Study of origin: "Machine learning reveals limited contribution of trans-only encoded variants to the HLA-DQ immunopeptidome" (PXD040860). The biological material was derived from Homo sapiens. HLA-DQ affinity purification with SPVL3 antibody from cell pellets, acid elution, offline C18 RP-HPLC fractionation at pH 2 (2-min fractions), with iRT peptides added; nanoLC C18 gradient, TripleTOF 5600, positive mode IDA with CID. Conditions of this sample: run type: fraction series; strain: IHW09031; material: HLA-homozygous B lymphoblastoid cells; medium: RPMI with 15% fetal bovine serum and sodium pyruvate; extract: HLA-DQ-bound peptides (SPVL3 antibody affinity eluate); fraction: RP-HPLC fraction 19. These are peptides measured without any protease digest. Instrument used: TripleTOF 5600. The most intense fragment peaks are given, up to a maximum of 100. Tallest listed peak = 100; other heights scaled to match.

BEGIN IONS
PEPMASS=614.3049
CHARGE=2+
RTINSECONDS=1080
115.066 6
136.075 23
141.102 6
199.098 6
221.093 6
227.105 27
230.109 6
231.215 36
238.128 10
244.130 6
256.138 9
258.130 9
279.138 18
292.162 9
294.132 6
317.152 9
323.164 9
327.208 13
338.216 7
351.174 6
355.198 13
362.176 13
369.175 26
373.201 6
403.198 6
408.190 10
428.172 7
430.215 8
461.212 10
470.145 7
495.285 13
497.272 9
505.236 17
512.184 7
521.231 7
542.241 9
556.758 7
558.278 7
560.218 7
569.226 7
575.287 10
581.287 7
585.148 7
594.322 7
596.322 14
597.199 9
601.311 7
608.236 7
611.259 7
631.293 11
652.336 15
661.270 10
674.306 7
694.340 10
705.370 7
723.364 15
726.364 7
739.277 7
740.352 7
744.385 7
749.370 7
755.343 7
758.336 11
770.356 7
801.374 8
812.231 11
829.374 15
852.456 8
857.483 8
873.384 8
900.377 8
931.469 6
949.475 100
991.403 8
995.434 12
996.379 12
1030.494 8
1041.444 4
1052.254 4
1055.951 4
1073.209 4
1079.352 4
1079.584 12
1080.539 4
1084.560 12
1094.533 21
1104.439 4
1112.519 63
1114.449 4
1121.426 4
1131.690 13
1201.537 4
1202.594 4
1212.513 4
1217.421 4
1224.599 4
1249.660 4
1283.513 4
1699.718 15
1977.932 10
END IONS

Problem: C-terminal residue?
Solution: Proline [P].

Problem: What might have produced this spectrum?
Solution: APSVPAAEPEYP (confidence 0.99)

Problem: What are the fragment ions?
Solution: y2 279.138, y3 408.190, y4 505.236, y8 873.384, b3 256.138, b4 355.198, b7 594.322, b8 723.364, b10 949.475, b11 1112.519, y7-H2O 758.336, b3-H2O 238.128, b8-H2O 705.370, b10-H2O 931.469, b11-H2O 1094.533, a2 141.102, a4 327.208, int. PAAE 369.175, imm(Y) 136.075

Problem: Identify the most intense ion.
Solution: The signal at m/z 949.475 corresponds to b10, namely the first 10 residues (APSVPAAEPE), charge 1+.

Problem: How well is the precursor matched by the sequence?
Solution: m/z (calc) = 614.2982; error = +10.8 ppm.

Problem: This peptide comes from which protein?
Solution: Adenylate kinase 2, mitochondrial (AK2, P54819), residues 2 to 13.